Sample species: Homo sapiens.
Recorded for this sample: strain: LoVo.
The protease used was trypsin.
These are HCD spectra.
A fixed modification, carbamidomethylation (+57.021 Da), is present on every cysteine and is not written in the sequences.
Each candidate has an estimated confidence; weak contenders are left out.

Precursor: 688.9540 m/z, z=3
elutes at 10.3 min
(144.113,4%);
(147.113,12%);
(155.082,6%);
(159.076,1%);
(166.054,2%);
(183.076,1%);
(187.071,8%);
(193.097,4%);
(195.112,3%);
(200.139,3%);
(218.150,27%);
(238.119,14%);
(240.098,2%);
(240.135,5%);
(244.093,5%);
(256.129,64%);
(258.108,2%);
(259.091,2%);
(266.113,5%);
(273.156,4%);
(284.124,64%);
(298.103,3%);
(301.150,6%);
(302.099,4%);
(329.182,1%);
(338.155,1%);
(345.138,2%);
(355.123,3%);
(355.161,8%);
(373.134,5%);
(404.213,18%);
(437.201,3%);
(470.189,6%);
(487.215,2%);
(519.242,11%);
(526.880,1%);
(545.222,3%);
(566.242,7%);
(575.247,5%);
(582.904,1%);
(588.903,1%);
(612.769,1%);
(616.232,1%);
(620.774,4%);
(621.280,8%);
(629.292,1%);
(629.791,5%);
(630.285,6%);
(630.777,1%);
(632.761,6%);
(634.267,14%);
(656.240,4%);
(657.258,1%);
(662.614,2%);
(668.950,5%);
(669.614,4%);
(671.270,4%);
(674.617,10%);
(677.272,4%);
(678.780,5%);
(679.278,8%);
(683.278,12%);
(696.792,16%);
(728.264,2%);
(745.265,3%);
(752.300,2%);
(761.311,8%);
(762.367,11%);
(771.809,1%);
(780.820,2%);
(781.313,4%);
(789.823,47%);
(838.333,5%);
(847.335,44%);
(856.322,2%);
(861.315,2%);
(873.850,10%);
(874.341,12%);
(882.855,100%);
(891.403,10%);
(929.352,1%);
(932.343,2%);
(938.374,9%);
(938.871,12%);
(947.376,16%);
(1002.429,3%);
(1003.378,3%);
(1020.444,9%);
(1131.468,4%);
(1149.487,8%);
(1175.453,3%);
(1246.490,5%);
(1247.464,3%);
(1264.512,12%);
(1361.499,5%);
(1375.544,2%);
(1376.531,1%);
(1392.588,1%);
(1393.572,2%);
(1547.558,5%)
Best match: (carb)-KEADGEQDEEEKDDGEAK - 99%
Molecular formula: C80H125N23O41 | Calculated monoisotopic mass: 2063.8403 Da | Mass error: -0.1 ppm | Share of listed intensity explained: 72% | Cleavages seen: 16 of 17 | Source protein: Cell division cycle and apoptosis regulator protein 1 (CCAR1, Q8IX12) | Position in protein: 606-623 | Organism: Homo sapiens | Neutral mass: 2063.840 Da | Order not shown by the fragments: G15-E16
Peaks accounted for: a1 144.113, y1 147.113, internal-AD-CO 159.076, internal-AD 187.071, y2-H2O 200.139, y2 218.150, internal-EQ-H2O 240.098, internal-QD 244.093, internal-EQ 258.108, internal-EE 259.091, a2 273.156, b2-NH3 284.124, b2 301.150, internal-DGE 302.099, y3-H2O 329.182, internal-EQD-H2O 355.123, b3-NH3 355.161, internal-EQD 373.134, y4 404.213, y8-H2O 2+ 437.201, b4-NH3 470.189, b4 487.215, y5 519.242, y10-H2O 2+ 566.242, y10 2+ 575.247, y16 3+ 588.903, y11 2+ 632.761, y6 634.267, precursor-NH3 3+ 683.278, y12 2+ 696.792, y13-H2O 2+ 752.300, y13 2+ 761.311, y7 762.367, y14-H2O 2+ 780.820, y14-NH3 2+ 781.313, y14 2+ 789.823, y15-H2O 2+ 838.333, y15 2+ 847.335, y16-H2O 2+ 873.850, y16-NH3 2+ 874.341, y16 2+ 882.855, y8 891.403, y17-H2O 2+ 938.374, y17-NH3 2+ 938.871, y17 2+ 947.376, y9-H2O 1002.429, y9 1020.444, y10-H2O 1131.468, y10 1149.487, y11 1264.512, y12-NH3 1375.544